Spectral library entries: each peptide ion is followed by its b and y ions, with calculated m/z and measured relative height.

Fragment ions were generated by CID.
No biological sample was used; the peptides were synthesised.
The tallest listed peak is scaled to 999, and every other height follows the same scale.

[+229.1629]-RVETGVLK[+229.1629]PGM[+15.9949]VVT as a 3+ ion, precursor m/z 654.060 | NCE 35
  436.264 (46) b6²⁺
  492.806 (46) b7²⁺
  614.382 (999) b3
  619.312 (139) y6
  671.435 (581) b8²⁺
  748.472 (23) b10²⁺
  821.989 (93) b11²⁺
  871.520 (186) b6
  921.058 (46) b13²⁺

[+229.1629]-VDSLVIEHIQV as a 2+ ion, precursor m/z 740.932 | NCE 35
  329.239 (10) b1
  359.229 (10) y3
  444.266 (60) b2
  496.288 (50) y4
  531.298 (10) b3
  561.821 (999) b8²⁺
  618.363 (709) b9²⁺
  625.330 (40) y5
  644.382 (80) b4
  682.393 (519) b10²⁺
  743.450 (50) b5
  837.483 (10) y7
  856.534 (130) b6
  985.577 (320) b7
  1037.599 (40) y9
  1122.636 (80) b8
  1235.720 (50) b9

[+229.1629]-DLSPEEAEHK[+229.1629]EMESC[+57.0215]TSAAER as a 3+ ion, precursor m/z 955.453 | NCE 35
  345.197 (568) b1
  375.199 (45) y3
  446.236 (114) y4
  458.281 (182) b2
  533.268 (68) y5
  545.313 (363) b3
  571.234 (23) y10²⁺
  619.299 (45) b9²⁺
  634.315 (91) y6
  635.756 (45) y11²⁺
  642.366 (68) b4
  771.409 (295) b5
  794.346 (136) y7
  797.927 (500) b10²⁺
  814.385 (363) y12²⁺
  862.449 (500) b11²⁺
  881.378 (659) y8
  882.914 (999) y13²⁺
  900.451 (431) b6
  927.969 (409) b12²⁺
  947.435 (45) y14²⁺
  971.488 (227) b7
  982.954 (545) y15²⁺
  992.490 (454) b13²⁺
  1010.421 (182) y9
  1036.006 (68) b14²⁺
  1047.475 (318) y16²⁺
  1100.531 (431) b8
  1111.996 (68) y17²⁺
  1116.022 (45) b15²⁺
  1141.461 (295) y10
  1160.523 (863) y18²⁺
  1166.546 (68) b16²⁺
  1204.039 (409) y19²⁺
  1210.062 (68) b17²⁺
  1237.590 (159) b9
  1245.580 (114) b18²⁺
  1260.581 (568) y20²⁺
  1270.504 (295) y11
  1281.099 (114) b19²⁺
  1345.620 (681) b20²⁺
  1627.762 (68) y12
  1764.821 (23) y13

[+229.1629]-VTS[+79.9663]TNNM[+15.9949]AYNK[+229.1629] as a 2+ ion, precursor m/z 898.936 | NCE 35
  329.239 (450) b1
  376.276 (729) y1
  430.286 (410) b2
  436.231 (130) y5²⁺
  490.319 (599) y2
  493.252 (50) y6²⁺
  550.274 (60) y7²⁺
  597.285 (70) b3
  600.798 (360) y8²⁺
  653.382 (490) y3
  684.297 (160) y9²⁺
  698.332 (130) b4
  724.419 (789) y4
  812.375 (400) b5
  871.455 (689) y5
  926.418 (260) b6
  985.497 (350) y6
  1073.454 (210) b7
  1099.540 (340) y7
  1144.491 (150) b8
  1200.588 (999) y8
  1307.554 (320) b9
  1367.586 (180) y9
  1421.597 (270) b10
  1468.634 (230) y10

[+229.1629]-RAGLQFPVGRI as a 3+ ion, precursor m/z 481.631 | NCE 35
  271.176 (20) y5²⁺
  378.240 (40) b5²⁺
  444.293 (999) y4
  451.774 (50) b6²⁺
  500.301 (10) b7²⁺
  541.346 (70) y5
  549.835 (20) b8²⁺
  578.345 (20) b9²⁺
  688.414 (20) y6